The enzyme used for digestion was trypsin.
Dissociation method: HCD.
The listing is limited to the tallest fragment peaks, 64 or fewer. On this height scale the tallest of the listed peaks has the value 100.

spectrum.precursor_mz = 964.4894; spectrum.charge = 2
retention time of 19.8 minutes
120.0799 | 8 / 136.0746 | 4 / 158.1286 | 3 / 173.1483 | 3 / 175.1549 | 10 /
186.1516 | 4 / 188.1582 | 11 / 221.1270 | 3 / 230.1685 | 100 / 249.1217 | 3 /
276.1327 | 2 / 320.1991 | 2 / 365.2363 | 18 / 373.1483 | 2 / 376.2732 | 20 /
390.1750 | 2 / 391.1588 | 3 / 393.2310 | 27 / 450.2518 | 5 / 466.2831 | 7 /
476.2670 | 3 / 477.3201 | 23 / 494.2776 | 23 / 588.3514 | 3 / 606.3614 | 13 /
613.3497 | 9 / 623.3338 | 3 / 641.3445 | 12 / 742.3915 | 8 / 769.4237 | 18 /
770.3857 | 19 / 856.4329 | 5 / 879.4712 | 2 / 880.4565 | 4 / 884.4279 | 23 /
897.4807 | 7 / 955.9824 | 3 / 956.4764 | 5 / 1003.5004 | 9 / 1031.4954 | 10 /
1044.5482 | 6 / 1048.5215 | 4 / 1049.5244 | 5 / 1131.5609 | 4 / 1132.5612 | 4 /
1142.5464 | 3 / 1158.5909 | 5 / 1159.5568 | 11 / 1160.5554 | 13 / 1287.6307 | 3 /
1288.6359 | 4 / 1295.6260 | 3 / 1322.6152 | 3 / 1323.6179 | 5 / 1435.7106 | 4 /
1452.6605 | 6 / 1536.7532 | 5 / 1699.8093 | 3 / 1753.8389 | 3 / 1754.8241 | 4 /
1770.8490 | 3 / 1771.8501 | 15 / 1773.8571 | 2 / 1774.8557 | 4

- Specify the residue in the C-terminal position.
  K, lysine.

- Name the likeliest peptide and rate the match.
    (tmt)-YTFENFQYETK(tmt) (prob. 99%)

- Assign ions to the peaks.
  y1 (376.2732), y2 (477.3201), y3 (606.3614), y4 (769.4237), y5 (897.4807), y6 (1044.5482), y7 (1158.5909), y8 (1287.6307), b1 (393.2310), b2 (494.2776), b3 (641.3445), b4 (770.3857), b5 (884.4279), b6 (1031.4954), b7 (1159.5568), b8 (1322.6152), y3-H2O (588.3514), y5-H2O (879.4712), y5-NH3 (880.4565), b2-H2O (476.2670), b3-H2O (623.3338), a1 (365.2363), a2 (466.2831), a3 (613.3497), a4 (742.3915), a5 (856.4329), a6 (1003.5004), a7 (1131.5609), parent-NH3 2+ (955.9824), TF-CO internal (221.1270), TF internal (249.1217), FQ internal (276.1327), FEN-H2O internal (373.1483), NFQ internal (390.1750), FEN internal (391.1588), Imm-F (120.0799), Imm-Y (136.0746), cleaved tag (230.1685), parent-NH3 2+ isotope (956.4764), a7 isotope (1132.5612), b7 isotope (1160.5554), y8 isotope (1288.6359)

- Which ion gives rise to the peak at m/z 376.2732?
  The ion at m/z 376.2732 is y1, corresponding to the last residue (K), charge 1+.

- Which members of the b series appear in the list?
  b1, b2, b3, b4, b5, b6, b7 and b8.